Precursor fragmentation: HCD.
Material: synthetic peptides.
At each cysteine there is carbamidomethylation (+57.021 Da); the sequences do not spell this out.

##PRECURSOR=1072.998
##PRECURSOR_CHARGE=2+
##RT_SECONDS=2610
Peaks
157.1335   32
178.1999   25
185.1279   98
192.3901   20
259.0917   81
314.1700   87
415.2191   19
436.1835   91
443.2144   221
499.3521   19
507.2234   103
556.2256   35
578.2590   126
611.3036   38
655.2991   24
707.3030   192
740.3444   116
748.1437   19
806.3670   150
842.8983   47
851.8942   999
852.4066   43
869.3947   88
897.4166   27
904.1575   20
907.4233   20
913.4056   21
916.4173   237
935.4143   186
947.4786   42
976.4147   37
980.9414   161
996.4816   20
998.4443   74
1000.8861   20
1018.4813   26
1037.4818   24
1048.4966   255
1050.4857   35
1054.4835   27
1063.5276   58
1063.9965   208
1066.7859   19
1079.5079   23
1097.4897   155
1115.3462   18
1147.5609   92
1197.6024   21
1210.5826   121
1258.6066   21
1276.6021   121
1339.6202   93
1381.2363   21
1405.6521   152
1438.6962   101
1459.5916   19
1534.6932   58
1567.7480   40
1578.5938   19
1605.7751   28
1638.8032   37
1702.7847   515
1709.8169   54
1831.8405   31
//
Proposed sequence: ALEEPAEEEVLEVEAACEK [99%]
PTMs: only the fixed ones; Elemental formula: C90H145N21O37S; Monoisotopic mass: 2143.9831 Da; Intensity explained: 88%; Bonds covered: 15 of 18; Order not shown by the fragments: P5-A6, C17-K19
Fragment assignments: a2 = 157.1335, b2 = 185.1279, internal EE = 259.0917, b3 = 314.1700, a4 = 415.2191, y3 = 436.1835, b4 = 443.2144, y4 = 507.2234, internal PAEEE = 556.2256, y5 = 578.2590, b6 = 611.3036, y6 = 707.3030, b7 = 740.3444, y7 = 806.3670, y15-H2O^2+ = 842.8983, y15^2+ = 851.8942, b8 = 869.3947, y16-H2O^2+ = 907.4233, y16^2+ = 916.4173, y8 = 935.4143, y17^2+ = 980.9414, b9 = 998.4443, y18^2+ = 1037.4818, y9 = 1048.4966, parent-H2O^2+ = 1063.9965, b10 = 1097.4897, y10 = 1147.5609, b11 = 1210.5826, y11-H2O = 1258.6066, y11 = 1276.6021, b12 = 1339.6202, y12 = 1405.6521, b13 = 1438.6962, y13 = 1534.6932, b14 = 1567.7480, y15 = 1702.7847, b16 = 1709.8169, y16 = 1831.8405